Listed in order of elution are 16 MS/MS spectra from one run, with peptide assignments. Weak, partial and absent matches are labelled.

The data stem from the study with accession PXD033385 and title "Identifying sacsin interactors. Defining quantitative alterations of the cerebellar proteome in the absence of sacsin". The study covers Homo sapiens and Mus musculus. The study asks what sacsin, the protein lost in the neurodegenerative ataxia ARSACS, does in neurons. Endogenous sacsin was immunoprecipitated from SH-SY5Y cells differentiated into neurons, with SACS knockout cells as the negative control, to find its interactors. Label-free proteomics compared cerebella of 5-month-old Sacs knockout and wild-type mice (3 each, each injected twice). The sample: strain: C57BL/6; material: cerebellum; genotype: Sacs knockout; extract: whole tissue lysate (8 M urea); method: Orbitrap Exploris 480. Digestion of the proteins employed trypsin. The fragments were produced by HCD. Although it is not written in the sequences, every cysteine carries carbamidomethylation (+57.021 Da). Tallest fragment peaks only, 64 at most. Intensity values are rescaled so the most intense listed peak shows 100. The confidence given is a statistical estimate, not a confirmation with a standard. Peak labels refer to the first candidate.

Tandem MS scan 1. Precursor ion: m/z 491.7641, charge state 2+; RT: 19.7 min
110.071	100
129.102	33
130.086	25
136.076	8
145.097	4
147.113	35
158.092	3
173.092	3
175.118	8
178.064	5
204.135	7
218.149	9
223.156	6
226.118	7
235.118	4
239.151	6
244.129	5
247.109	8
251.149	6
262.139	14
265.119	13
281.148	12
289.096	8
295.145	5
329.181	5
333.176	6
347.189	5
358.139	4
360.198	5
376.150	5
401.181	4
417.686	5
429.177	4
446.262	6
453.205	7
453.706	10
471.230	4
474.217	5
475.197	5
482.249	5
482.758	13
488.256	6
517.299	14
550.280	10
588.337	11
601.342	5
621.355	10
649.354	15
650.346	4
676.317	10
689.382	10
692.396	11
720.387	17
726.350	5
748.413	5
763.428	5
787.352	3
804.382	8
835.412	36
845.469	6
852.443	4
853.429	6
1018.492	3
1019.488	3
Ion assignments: 129.102 y1-18, 130.086 y1-17, 136.076 Imm-Y, 147.113 y1, 239.151 b2-17, 244.129 y2-18, 262.139 y2, 333.176 y3, 550.280 b4, 621.355 a5, 649.354 b5, 692.396 a6, 720.387 b6, 726.350 y6, 835.412 b7
Candidates:
1. VRYMVADK isolated at M+1	99%
Mods: none
Chemical formula: C43H72N12O12S
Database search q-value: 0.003
Order not shown by the fragments: V1-R2, Y3-M4

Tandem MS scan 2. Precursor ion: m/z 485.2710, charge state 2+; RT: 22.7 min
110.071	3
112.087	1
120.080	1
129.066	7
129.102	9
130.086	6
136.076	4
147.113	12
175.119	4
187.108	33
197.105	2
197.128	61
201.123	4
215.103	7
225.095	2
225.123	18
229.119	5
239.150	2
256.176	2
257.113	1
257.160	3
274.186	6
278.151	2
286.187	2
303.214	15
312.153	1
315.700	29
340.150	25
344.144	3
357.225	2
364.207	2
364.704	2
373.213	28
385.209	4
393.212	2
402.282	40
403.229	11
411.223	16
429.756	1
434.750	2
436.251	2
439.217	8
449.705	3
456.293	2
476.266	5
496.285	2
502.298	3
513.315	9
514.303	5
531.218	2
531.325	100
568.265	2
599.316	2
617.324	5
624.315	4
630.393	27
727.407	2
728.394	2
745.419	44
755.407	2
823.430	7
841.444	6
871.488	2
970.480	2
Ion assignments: 112.087 Imm-R-17, 129.102 y1-18, 130.086 y1-17, 147.113 y1, 187.108 DV-28 internal, 197.128 a2, 201.123 ID-28 internal, 215.103 DV internal, 225.123 b2, 229.119 ID internal, 256.176 VR internal, 257.160 y4-18(2+), 286.187 y2-17, 303.214 y2, 312.153 a3, 315.700 y5(2+), 340.150 b3, 344.144 DVE internal, 364.207 y6-18(2+), 364.704 y6-17(2+), 373.213 y6(2+), 402.282 y3, 411.223 a4, 429.756 y7(2+), 439.217 b4, 476.266 parent-18(2+), 513.315 y4-18, 514.303 y4-17, 531.325 y4, 568.265 b5, 630.393 y5, 727.407 y6-18, 728.394 y6-17, 745.419 y6, 823.430 b7
Candidates:
1. [-18.0106]-EIDVEVRK	90%
Mods: cyclisation to pyroglutamate on the N-terminus
Chemical formula: C42H72N12O14
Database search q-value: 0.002
Order not shown by the fragments: none

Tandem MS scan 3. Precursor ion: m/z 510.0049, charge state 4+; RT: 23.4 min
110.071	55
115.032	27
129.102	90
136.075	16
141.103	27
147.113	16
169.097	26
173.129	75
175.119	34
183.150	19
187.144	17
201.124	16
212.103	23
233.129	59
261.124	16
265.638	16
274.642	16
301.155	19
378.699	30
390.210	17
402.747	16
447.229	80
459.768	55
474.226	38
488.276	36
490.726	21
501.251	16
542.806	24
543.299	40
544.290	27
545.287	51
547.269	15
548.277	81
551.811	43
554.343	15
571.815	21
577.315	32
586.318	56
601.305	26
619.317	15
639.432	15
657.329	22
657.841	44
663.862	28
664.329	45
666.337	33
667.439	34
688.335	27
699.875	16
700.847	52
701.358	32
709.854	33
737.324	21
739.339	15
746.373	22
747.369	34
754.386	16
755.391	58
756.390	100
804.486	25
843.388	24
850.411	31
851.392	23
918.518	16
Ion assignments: 110.071 Imm-H, 175.119 y1, 212.103 GGP internal, 265.638 y5-18(2+), 274.642 y5(2+), 301.155 y6-18(2+), 390.210 y3, 402.747 b7(2+), 447.229 y4, 459.768 b9(2+), 542.806 b11-18(2+), 543.299 b11-17(2+), 548.277 y5, 551.811 b11(2+), 554.343 b5, 577.315 b12-18(2+), 586.318 b12(2+), 601.305 y6-18, 619.317 y6, 657.329 b13-18(2+), 666.337 b13(2+), 688.335 y7-18, 700.847 b14-18(2+), 709.854 b14(2+), 804.486 b7, 918.518 b9
Candidates:
1. RVLGQLHGGPSS[-18.0106]CSATGTNR	40%
2. RVLGQLHGGPS[-18.0106]SCSATGTNR	30%
3. RVLGQLHGGPSSCS[-18.0106]ATGTNR	20%
The fragments leave the site open.

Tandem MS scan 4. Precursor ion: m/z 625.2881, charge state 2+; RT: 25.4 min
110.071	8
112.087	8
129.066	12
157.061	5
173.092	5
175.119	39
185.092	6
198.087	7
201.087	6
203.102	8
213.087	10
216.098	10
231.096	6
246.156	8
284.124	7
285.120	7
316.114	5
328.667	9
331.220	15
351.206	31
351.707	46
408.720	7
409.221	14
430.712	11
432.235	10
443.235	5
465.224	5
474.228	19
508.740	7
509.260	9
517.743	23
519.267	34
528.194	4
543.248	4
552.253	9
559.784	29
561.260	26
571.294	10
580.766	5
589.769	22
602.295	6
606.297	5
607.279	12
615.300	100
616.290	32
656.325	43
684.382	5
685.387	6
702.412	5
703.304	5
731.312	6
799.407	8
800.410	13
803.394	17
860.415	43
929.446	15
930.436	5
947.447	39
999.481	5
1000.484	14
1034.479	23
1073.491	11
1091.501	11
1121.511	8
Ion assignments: 110.071 Imm-H, 112.087 Imm-R-17, 129.066 b2, 175.119 y1, 198.087 b3-18, 216.098 b3, 246.156 y2, 285.120 b4-18, 430.712 y7(2+), 432.235 y3, 465.224 y8-18(2+), 474.228 y8(2+), 508.740 y9-18(2+), 517.743 y9(2+), 519.267 y4, 552.253 y10-18(2+), 561.260 y10(2+), 580.766 y11-18(2+), 589.769 y11(2+), 656.325 y5, 731.312 b8, 803.394 y6, 860.415 y7, 947.447 y8, 1034.479 y9, 1121.511 y10
Candidates:
1. AGSSSGFHSWAR	99%
Mods: none
Chemical formula: C54H76N18O17
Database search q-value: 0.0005
Order not shown by the fragments: none

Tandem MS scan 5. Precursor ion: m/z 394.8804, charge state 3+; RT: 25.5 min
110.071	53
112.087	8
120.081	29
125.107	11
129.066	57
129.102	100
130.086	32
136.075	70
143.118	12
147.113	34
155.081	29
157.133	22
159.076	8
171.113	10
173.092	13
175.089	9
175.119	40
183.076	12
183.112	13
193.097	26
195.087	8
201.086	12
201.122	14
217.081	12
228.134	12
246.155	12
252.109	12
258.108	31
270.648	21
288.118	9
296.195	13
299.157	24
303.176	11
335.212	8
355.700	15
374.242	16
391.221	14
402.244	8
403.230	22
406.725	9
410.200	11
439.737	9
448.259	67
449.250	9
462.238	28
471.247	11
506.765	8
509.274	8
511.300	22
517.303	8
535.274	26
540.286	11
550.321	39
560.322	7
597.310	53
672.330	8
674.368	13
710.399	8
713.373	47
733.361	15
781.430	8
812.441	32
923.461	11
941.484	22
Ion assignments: 110.071 Imm-H, 129.102 y1-18, 130.086 y1-17, 136.075 Imm-Y, 143.118 a2, 147.113 y1, 171.113 b2, 258.108 GAE internal, 406.725 y6(2+), 462.238 y7-18(2+), 471.247 y7(2+), 506.765 y8(2+), 535.274 y9(2+), 713.373 y5, 812.441 y6, 941.484 y7
Candidates:
1. IGAEVYHH[+15.9949]LK	35%
2. IGAEVYH[+15.9949]HLK	35%
The fragments leave the site open.

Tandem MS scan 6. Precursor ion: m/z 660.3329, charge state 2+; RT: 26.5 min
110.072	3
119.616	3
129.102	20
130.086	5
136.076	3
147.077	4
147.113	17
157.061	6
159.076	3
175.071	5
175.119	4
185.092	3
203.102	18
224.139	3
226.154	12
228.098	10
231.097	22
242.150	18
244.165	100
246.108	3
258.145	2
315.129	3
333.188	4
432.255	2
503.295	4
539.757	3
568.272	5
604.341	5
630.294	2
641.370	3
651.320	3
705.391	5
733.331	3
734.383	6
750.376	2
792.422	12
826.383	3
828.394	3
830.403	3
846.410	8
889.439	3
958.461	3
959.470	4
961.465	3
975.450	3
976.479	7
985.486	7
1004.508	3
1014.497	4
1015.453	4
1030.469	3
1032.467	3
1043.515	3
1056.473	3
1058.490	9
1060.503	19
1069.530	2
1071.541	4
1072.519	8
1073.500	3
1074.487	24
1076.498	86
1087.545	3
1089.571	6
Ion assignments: 129.102 y1-18, 130.086 y1-17, 147.113 y1, 203.102 a2, 226.154 y2-18, 228.098 P[+15.9949]N internal, 231.097 b2, 244.165 y2, 568.272 y5-18, 651.320 parent-18(2+), 734.383 b6, 830.403 b7-17, 889.439 y7, 958.461 y8-18, 959.470 y8-17, 961.465 b8, 976.479 y8, 1058.490 b9-18, 1071.541 y9-18, 1076.498 b9, 1089.571 y9
Candidates:
1. TEISFRP[+15.9949]NDPK	75%

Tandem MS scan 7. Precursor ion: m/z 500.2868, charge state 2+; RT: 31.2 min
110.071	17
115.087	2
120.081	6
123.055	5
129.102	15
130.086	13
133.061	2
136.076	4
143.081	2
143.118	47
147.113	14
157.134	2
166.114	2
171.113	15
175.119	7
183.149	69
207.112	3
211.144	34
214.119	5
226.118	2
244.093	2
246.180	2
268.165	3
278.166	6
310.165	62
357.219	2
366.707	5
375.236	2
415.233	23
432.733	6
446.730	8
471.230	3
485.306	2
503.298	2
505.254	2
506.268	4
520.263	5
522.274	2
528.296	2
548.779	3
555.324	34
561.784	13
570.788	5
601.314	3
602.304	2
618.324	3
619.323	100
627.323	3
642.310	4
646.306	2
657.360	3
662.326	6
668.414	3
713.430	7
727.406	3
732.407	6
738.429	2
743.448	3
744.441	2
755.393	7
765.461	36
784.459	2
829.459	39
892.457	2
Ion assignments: 143.118 a2, 171.113 b2, 175.119 y1, 183.149 PL-28 internal, 211.144 PL internal, 268.165 b3, 278.166 y5-64(2+), 310.165 y5(2+), 366.707 y6(2+), 375.236 y3, 415.233 y7(2+), 522.274 y4, 555.324 y5-64, 601.314 y5-18, 619.323 y5, 732.407 y6, 765.461 y7-64, 829.459 y7
Candidates:
1. AVPLPM[+15.9949]TVR	70%
2. AVPLP[+15.9949]MTVR	5%
The fragments leave the site open.

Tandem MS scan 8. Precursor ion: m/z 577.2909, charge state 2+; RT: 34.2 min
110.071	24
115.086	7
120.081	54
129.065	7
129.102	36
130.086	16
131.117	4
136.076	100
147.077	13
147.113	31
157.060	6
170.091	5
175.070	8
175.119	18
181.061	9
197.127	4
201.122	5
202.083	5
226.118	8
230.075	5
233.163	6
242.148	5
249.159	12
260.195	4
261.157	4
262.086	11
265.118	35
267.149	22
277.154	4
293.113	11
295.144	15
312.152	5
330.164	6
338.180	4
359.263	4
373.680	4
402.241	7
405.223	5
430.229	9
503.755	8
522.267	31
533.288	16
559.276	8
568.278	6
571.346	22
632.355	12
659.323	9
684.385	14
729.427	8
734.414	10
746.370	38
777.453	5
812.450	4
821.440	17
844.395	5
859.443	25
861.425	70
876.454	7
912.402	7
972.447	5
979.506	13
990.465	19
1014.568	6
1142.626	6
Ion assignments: 110.071 Imm-H, 120.081 Imm-F, 136.076 Imm-Y, 175.119 y1, 201.122 LS internal, 233.163 FL-28 internal, 261.157 FL internal, 267.149 a2, 295.144 b2, 330.164 y5(2+), 338.180 y2, 373.680 y6(2+), 430.229 y7(2+), 503.755 y8(2+), 522.267 y4, 568.278 parent-18(2+), 659.323 y5, 746.370 y6, 859.443 y7
Candidates:
1. FFLSHPSYR	85%
Mods: none
Chemical formula: C56H76N14O13
Order not shown by the fragments: P6-S7

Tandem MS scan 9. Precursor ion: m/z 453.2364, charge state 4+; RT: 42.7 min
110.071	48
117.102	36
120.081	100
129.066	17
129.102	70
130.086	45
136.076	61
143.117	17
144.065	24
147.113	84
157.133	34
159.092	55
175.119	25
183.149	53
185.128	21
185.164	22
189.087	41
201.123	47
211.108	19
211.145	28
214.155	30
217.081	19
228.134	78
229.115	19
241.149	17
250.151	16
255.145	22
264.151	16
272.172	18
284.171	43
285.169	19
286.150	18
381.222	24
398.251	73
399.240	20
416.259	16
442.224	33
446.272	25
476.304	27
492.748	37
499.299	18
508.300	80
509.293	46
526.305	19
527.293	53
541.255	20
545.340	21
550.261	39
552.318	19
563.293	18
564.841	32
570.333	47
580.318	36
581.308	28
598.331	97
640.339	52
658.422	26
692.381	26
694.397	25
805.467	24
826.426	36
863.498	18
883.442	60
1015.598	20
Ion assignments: 110.071 Imm-H, 129.102 y1-18, 130.086 y1-17, 147.113 y1, 157.133 AL-28 internal, 159.092 Imm-W, 185.128 AL internal, 189.087 DT-28 internal, 217.081 DT internal, 255.145 b4-18(2+), 264.151 b4(2+), 284.171 y2, 285.169 b2, 381.222 b3-17, 398.251 b3, 442.224 y7(2+), 492.748 y8(2+), 499.299 a4, 527.293 b4, 541.255 y9-18(2+), 550.261 y9(2+), 570.333 a5, 580.318 b5-18, 581.308 b5-17, 598.331 b5, 640.339 y5, 883.442 y7
Candidates:
1. QRLQ[+0.9840]ALDTGWNELHK	50%
2. Q[+0.9840]RLQALDTGWNELHK	45%
The fragments leave the site open.

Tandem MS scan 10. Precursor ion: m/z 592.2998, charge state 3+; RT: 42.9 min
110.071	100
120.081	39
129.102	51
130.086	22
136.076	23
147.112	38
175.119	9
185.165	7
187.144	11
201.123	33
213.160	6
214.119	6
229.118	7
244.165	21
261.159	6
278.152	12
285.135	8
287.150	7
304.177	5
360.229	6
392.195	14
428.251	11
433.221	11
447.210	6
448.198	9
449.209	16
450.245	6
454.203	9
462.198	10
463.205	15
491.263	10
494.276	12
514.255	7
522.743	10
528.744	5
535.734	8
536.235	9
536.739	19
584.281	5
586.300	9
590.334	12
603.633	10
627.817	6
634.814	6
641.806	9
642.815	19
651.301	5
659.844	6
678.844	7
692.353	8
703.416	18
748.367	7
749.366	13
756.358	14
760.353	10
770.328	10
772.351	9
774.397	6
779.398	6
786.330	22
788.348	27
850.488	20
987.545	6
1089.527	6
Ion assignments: 110.071 Imm-H, 120.081 Imm-F, 129.102 y1-18, 130.086 y1-17, 136.076 Imm-Y, 147.112 y1, 185.165 LV-28 internal, 213.160 LV internal, 214.119 VN internal, 261.159 FL internal, 278.152 y2, 285.135 HF internal, 360.229 FLV internal, 392.195 y3, 449.209 b3, 454.203 b6-18(2+), 463.205 b6(2+), 491.263 y4, 494.276 y8(2+), 536.739 b7(2+), 584.281 b8-18(2+), 586.300 parent-18(3+), 590.334 y5, 642.815 b9(2+), 692.353 b10(2+), 703.416 y6, 749.366 b11(2+), 760.353 a5, 770.328 b5-18, 788.348 b5, 850.488 y7, 987.545 y8
Candidates:
1. YREW[+15.9949]HHFLVVNMK	55%
2. YREWH[+15.9949]HFLVVNMK	15%
The fragments leave the site open.

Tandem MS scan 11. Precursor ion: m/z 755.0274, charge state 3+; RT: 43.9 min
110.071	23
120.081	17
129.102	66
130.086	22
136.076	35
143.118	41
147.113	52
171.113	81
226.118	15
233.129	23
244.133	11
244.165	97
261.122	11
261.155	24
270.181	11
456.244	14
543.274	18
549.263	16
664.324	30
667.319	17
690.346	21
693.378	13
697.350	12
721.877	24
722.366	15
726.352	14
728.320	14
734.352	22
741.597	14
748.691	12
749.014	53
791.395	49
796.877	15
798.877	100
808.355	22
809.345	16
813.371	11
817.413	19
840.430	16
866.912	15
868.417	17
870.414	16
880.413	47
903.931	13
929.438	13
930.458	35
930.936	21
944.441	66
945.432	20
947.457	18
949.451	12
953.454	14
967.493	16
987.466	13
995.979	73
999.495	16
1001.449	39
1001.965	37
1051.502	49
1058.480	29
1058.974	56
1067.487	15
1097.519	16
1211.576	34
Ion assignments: 110.071 Imm-H, 120.081 Imm-F, 129.102 y1-18, 130.086 y1-17, 136.076 Imm-Y, 143.118 a2, 147.113 y1, 171.113 b2, 233.129 PY-28 internal, 244.165 y2, 261.122 PY internal, 456.244 y4, 543.274 y5, 549.263 b10(2+), 690.346 y6, 693.378 b7, 748.691 parent-18(3+), 749.014 parent-17(3+), 791.395 y7, 840.430 b8, 880.413 y15-18(2+), 903.931 b16(2+), 1001.449 b18-17(2+), 1051.502 y9, 1058.480 b19(2+), 1058.974 b19(2+) isotope, 1097.519 b10, 1211.576 b11
Candidates:
1. VASQVHAFQENPYTFSPDPK isolated at M+1	90%
Mods: none
Chemical formula: C103H148N26O32
Order not shown by the fragments: V1-A2, S3-A7, Q9-E10, P12-Y13, P17-D18

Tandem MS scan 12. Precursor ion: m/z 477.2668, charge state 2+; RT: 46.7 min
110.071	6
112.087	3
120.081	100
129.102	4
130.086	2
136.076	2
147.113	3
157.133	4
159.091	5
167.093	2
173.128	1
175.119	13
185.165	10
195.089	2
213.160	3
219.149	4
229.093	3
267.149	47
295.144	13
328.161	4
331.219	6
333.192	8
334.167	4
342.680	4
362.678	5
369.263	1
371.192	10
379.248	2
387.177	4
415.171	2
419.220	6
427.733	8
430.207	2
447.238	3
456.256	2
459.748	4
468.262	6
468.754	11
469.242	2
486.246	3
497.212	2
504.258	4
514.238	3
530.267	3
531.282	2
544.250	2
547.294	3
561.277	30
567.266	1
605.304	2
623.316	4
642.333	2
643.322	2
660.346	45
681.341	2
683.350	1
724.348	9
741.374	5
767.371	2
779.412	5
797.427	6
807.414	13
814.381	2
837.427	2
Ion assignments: 110.071 Imm-H, 112.087 Imm-R-17, 175.119 y1, 185.165 a2, 213.160 b2, 331.219 y2, 334.167 y5-17(2+), 342.680 y5(2+), 362.678 y6-17(2+), 371.192 y6(2+), 419.220 y7-17(2+), 427.733 y7(2+), 468.262 parent-18(2+), 468.754 parent-17(2+), 530.267 y4-17, 547.294 y4, 605.304 b6-18, 623.316 b6, 724.348 y6-17, 741.374 y6, 779.412 b7, 837.427 y7-17
Candidates:
1. VLGHSERR	99%
Mods: none
Chemical formula: C39H68N16O12
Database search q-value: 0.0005
Order not shown by the fragments: S5-E6

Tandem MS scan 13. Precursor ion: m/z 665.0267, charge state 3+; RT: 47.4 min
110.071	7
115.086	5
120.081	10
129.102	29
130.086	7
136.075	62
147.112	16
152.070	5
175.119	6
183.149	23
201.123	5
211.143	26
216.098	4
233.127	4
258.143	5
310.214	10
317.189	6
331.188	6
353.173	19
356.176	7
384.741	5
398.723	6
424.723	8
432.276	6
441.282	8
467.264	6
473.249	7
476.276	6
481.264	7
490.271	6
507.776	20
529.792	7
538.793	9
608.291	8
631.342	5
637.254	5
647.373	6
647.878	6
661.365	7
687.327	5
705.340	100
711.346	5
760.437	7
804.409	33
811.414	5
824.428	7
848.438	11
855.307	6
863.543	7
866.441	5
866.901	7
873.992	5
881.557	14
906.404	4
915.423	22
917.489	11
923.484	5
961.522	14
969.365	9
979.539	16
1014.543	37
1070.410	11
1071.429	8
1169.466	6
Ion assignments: 129.102 y1-18, 130.086 y1-17, 147.112 y1, 183.149 LP-28 internal, 201.123 SL internal, 211.143 LP internal, 310.214 PIV internal, 353.173 y7(2+), 384.741 b7-98(2+), 424.723 b7-18(2+), 441.282 b8-98(2+), 481.264 b8-18(2+), 490.271 b8(2+), 507.776 y10(2+), 529.792 b9-18(2+), 538.793 b9(2+), 608.291 y6, 687.327 y7-18, 705.340 y7, 804.409 y8, 848.438 b7-18, 866.441 b7, 881.557 b8-98, 917.489 y9, 961.522 b8-18, 979.539 b8, 1014.543 y10
Candidates:
1. KRIS[+79.9663]SLTLPIVPSSEASK	45%
2. KRISS[+79.9663]LTLPIVPSSEASK	40%
The fragments leave the site open.

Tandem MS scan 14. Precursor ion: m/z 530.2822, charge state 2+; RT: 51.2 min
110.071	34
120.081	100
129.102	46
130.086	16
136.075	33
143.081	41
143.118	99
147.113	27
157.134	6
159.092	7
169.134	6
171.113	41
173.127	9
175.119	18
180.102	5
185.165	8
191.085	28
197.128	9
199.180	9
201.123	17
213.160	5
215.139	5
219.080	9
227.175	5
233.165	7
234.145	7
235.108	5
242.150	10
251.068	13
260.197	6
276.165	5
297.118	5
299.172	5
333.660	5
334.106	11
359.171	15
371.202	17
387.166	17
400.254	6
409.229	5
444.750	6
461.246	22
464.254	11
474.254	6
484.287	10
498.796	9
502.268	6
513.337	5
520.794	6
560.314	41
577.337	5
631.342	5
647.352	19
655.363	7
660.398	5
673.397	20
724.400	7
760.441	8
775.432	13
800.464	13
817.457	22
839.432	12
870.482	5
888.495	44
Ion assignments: 129.102 y1-18, 130.086 y1-17, 147.113 y1, 234.145 y2, 371.202 b5, 409.229 y7(2+), 560.314 y5, 817.457 y7
Candidates:
1. GAGGKERP[+15.9949]GSK	40%

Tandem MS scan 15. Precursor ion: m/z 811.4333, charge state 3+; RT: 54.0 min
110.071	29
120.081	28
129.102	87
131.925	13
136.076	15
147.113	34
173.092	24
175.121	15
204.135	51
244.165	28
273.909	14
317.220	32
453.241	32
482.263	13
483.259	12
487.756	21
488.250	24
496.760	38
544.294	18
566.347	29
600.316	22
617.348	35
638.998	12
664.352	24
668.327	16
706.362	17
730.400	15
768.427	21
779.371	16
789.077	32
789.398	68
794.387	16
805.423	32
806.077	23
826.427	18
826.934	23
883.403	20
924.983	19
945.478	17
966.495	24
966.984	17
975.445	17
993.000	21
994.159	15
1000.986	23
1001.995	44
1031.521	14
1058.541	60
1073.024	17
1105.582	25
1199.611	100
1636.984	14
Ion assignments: 110.071 Imm-H, 129.102 y1-18, 147.113 y1, 175.121 b3-18(2+), 204.135 y2, 317.220 y3, 453.241 b7(2+), 487.756 b8-18(2+), 488.250 b8-17(2+), 496.760 b8(2+), 544.294 b9-18(2+), 566.347 b5, 600.316 y11(2+), 617.348 b10(2+), 664.352 y12(2+), 730.400 b12(2+), 768.427 b6, 805.423 parent-18(3+), 924.983 y16-18(2+), 966.495 b16(2+), 993.000 b17-18(2+), 1001.995 b17(2+), 1058.541 b18(2+), 1105.582 b9, 1199.611 y11
Candidates:
1. RPIAQW[+15.9949]HSLKPEEEVDALLGK	70%

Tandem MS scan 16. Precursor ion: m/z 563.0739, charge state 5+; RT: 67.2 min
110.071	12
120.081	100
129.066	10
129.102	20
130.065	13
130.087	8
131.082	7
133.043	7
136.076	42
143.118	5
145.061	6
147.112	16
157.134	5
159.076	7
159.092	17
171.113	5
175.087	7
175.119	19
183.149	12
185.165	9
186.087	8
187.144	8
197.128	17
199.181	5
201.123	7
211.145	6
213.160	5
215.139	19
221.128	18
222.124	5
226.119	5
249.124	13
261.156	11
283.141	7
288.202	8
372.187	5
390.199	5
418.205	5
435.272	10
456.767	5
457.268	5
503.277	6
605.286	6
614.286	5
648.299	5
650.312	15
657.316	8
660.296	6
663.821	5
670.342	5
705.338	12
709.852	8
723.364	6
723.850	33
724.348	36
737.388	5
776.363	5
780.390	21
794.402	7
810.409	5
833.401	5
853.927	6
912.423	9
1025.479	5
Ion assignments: 110.071 Imm-H, 120.081 Imm-F, 129.102 y1-18, 130.087 y1-17, 145.061 b2, 147.112 y1, 159.092 Imm-W, 186.087 GAG internal, 201.123 y2-17, 648.299 y5, 650.312 b12(2+), 670.342 b7, 705.338 y6, 723.850 b13(2+), 724.348 b13(2+) isotope, 776.363 y7, 780.390 b14(2+), 833.401 y8, 853.927 b15(2+)
Candidates:
1. SGAFGHLFRPDNFIFGQSGAGNNW[+15.9949]AK	35%